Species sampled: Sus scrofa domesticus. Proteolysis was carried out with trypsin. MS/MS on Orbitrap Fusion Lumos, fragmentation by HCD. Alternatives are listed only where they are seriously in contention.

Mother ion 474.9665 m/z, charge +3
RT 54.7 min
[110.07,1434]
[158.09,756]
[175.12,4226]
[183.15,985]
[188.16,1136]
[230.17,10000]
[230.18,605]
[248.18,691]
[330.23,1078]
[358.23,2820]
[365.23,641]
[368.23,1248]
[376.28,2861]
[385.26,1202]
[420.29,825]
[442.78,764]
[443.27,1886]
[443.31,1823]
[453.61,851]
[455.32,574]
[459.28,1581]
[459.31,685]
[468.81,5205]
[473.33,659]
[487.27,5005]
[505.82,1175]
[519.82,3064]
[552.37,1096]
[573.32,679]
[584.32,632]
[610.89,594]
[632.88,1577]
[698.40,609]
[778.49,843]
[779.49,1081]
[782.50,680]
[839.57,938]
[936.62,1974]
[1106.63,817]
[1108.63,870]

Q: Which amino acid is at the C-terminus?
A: Arginine (R)

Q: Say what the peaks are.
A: 175.12 (y1 +R), 385.26 (y3 +PL), 839.57 (y5 +PK(tmt)), 420.29 (y5(2+)), 936.62 (y6 +P), 468.81 (y6(2+)), 358.23 (b1 +(tmt)-Q), 487.27 (b2 +E), 584.32 (b3 +P), 519.82 (b5(2+) +PK(tmt)), 158.09 (y1-NH3), 368.23 (y3-NH3), 330.23 (a1), 459.28 (a2), 455.32 (internal PK(tmt)), 552.37 (internal PPK(tmt)), 230.17 (intact tag)

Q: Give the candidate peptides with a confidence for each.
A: (tmt)-QEPPK(tmt)PLR
Probability correct: 0.99

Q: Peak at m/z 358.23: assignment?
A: m/z 358.23 is labelled b1, which refers to the first residue (Q), charge 1+.

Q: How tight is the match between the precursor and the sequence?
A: m/z calculated: 474.9660. Resulting error: +1.2 ppm.